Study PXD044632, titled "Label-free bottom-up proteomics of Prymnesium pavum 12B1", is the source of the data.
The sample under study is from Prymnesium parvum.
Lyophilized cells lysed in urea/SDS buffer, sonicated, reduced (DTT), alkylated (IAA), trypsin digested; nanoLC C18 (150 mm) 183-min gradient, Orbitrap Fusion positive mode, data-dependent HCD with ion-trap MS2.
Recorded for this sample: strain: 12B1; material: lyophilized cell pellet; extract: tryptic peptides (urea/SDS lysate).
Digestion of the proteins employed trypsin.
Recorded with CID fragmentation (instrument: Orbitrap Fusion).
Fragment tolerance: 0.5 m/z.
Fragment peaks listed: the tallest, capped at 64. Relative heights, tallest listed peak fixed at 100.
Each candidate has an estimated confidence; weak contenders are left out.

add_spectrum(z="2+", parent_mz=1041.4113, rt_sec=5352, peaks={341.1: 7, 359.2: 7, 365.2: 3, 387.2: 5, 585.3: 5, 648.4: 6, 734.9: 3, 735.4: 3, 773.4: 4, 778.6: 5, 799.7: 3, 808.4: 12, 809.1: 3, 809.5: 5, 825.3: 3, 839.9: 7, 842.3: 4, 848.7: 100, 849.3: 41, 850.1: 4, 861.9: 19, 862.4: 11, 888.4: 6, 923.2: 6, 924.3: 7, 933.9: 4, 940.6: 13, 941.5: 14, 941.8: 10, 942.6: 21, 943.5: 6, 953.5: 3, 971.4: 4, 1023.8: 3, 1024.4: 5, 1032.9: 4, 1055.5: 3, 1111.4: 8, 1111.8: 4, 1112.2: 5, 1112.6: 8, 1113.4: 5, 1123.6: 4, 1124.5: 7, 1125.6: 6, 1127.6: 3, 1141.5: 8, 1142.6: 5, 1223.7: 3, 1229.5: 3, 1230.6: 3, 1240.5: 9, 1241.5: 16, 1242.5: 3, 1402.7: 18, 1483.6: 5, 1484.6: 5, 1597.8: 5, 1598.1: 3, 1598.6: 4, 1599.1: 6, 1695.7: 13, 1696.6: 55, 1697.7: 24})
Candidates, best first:
1. ESGIPDGWEGMDC(cam)GPESMK: 0.99
Elemental formula: C85H128N22O33S3 | Calculated mass: 2080.8176 Da | Mass error: -4.6 ppm | Matched intensity: 33% | Protein match: Multifunctional fusion protein (AB1Y20_019795, A0AB34JV15) | Residues: 324-342 | Species: Prymnesium parvum | Observed mass: 2080.808 Da | Order taken from the database: E1-I4, P5-D6, G7-W8, G10-M11, G14-E16, S17-K19
Explained peaks: 365.2 (y3 +SMK) | 648.4 (y6 +GPE) | 808.4 (y7 +C(cam)) | 923.2 (y8 +D) | 1111.4 (y10 +GM) | 1240.5 (y11 +E) | 1483.6 (y13 +GW) | 1695.7 (y15 +PD) | 848.7 (y15 2+) | 387.2 (b4) | 842.3 (b8) | 971.4 (b9 +E) | 953.5 (b9-H2O) | 1141.5 (b11-H2O) | 359.2 (a4) | 1142.6 (b11-H2O isotope) | 1484.6 (y13 isotope)